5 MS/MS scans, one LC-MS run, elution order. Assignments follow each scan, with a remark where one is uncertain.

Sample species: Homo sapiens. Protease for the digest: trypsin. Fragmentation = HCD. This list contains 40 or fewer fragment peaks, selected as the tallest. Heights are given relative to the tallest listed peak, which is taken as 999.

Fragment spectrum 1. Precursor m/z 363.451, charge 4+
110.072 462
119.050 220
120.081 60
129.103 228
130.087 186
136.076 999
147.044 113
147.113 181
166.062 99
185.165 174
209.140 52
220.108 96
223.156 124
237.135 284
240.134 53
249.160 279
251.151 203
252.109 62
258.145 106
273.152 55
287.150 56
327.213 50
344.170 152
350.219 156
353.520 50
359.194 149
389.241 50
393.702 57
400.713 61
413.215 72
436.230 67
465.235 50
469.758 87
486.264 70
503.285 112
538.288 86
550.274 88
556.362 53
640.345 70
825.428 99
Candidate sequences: {"YIVHLGQHNLQ[+0.9840]K": 0.95, "YIVHLGQHN[+0.9840]LQK": 0.05}
Elemental formula: C66H103N19O18; Intensity explained: 73%; Observed mass: 1449.775 Da
Explained peaks, taking the likeliest candidate: 110.072: H immonium | 129.103: y1-18 | 130.087: y1-17 | 136.076: Y immonium | 147.113: y1 | 209.140: internal-VH-28 | 223.156: internal-HL-28 | 237.135: internal-VH | 249.160: a2 | 251.151: internal-HL | 252.109: internal-HN | 258.145: y2-18 | 350.219: internal-IVH | 359.194: y9^3 | 389.241: y3 | 413.215: y7^2 | 436.230: internal-HLGQ | 469.758: y8^2 | 503.285: y4 | 538.288: y9^2 | 640.345: y5 | 825.428: y7

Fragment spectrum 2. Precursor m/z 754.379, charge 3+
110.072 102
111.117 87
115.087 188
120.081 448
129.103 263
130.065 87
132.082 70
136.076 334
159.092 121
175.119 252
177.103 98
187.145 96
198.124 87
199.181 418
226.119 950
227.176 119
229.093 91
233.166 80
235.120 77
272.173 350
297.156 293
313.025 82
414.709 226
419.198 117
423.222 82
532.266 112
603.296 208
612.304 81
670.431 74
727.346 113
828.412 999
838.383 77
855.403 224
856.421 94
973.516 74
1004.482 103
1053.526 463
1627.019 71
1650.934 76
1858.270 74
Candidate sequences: {"WAEGPAVSLPQAPQPQAGGWGR isolated at M+1": 0.30, "WAEGPAVSLPQ[+0.9840]APQPQAGGWGR": 0.25}
Observed mass: 2260.115 Da (M+1 peak)
Explained peaks, taking the likeliest candidate: 159.092: W immonium | 175.119: y1 | 226.119: internal-GPA | 297.156: internal-PQA | 414.709: y8^2 | 532.266: y5 | 603.296: y6 | 828.412: y8 | 1053.526: y10

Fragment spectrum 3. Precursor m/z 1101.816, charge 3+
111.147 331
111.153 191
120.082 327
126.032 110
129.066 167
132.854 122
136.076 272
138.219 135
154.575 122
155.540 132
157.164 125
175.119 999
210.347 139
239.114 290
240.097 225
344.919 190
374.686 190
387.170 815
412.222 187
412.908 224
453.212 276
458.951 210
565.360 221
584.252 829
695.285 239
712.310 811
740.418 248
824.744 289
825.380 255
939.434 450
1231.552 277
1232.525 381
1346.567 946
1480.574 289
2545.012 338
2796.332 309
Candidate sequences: {"QQFVEYDKNSDDTVTWDEYNIQMYDR isolated at M+1": 0.90}
Elemental formula: C144H204N36O52S; Intensity explained: 60%; Observed mass: 3302.426 Da (M+1 peak)
Explained peaks: 120.082: F immonium | 136.076: Y immonium | 175.119: y1 | 239.114: b2-18 | 240.097: b2-17 | 387.170: b3-17 | 453.212: y3 | 584.252: y4 | 695.285: y5-17 | 712.310: y5 | 825.380: y6 | 939.434: y7 | 1231.552: y9 | 1346.567: y10

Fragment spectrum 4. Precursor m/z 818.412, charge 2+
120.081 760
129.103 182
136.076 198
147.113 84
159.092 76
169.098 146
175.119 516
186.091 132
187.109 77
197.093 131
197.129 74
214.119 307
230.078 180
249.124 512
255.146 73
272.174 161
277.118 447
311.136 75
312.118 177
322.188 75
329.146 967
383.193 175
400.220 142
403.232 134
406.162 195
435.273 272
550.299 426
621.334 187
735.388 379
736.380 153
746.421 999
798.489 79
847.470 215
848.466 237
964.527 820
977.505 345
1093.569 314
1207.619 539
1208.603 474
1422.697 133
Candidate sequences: {"VNDVN[+0.9840]EFAPVFVER": 0.85, "VNDVNEFAPVFVER isolated at M+1": 0.05}
Elemental formula: C74H110N18O24; Intensity explained: 66%; Observed mass: 1634.809 Da
Explained peaks, taking the likeliest candidate: 120.081: F immonium | 169.098: internal-AP | 175.119: y1 | 197.093: b2-17 | 197.129: internal-PV | 214.119: b2 | 230.078: internal-ND | 249.124: internal-EF-28 | 277.118: internal-EF | 311.136: b3-18 | 312.118: b3-17 | 329.146: b3 | 403.232: y3 | 550.299: y4 | 746.421: y6 | 964.527: y8 | 1093.569: y9 | 1208.603: y10 | 1422.697: y12

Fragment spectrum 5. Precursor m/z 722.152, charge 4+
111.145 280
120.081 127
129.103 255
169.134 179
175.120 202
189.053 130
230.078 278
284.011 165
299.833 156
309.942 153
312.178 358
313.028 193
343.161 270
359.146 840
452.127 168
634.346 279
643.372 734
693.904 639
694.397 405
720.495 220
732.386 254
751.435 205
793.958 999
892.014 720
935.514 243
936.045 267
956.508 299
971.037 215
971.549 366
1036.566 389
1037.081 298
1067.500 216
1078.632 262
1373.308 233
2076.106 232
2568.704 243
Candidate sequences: {"NDIMLVKMASPVSITWAVRPLTLSSR": 0.90}
Elemental formula: C128H217N35O36S2; Intensity explained: 41%; Observed mass: 2884.579 Da
Explained peaks: 175.120: y1 | 230.078: b2 | 343.161: b3 | 643.372: y11^2 | 693.904: y12^2 | 793.958: y14^2 | 892.014: y16^2 | 935.514: y17^2 | 971.037: y18^2 | 1036.566: y19^2